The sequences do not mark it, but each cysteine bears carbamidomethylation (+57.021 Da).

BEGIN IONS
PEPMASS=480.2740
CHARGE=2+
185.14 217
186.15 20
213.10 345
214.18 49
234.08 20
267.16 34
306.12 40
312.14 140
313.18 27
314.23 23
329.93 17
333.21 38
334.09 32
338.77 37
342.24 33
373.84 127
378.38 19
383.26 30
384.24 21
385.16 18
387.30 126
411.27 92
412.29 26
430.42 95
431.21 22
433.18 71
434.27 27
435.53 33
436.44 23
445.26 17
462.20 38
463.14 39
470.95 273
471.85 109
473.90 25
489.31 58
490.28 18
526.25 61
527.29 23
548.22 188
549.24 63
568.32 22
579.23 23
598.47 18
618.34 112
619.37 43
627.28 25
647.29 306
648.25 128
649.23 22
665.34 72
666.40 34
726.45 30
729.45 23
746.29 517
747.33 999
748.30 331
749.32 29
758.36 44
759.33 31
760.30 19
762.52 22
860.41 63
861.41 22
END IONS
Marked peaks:
234.08 → y2
333.21 → y3
489.31 → y5
618.34 → y6
747.33 → y7
860.41 → y8
213.10 → b2
342.24 → b3
627.28 → b6
726.45 → b7
185.14 → a2
490.28 → y5 isotope
619.37 → y6 isotope
748.30 → y7 isotope
861.41 → y8 isotope
Candidates, best first:
  VLEEGVVSK (near certain)
PTMs: none; Calculated mass: 958.5335 Da; Mass error: -0.1 ppm; Matched intensity: 42%; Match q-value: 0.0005; Source protein: 3-hydroxyacyl-CoA dehydrogenase (KP509_02G107100, A0A8T2VD16); Residues: 639-647; Observed mass: 958.533 Da; Residues whose order the peaks leave open: G5-V6, S8-K9

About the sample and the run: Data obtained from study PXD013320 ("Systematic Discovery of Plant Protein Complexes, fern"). The sample originates from Ceratopteris richardii. Experimental condition: run type: fraction series; material: frond extract; extract: native extract, size exclusion chromatography. The enzyme used for digestion was trypsin. Mass spectrometer: Orbitrap Fusion. Expect fragment mass errors of up to 0.5 m/z.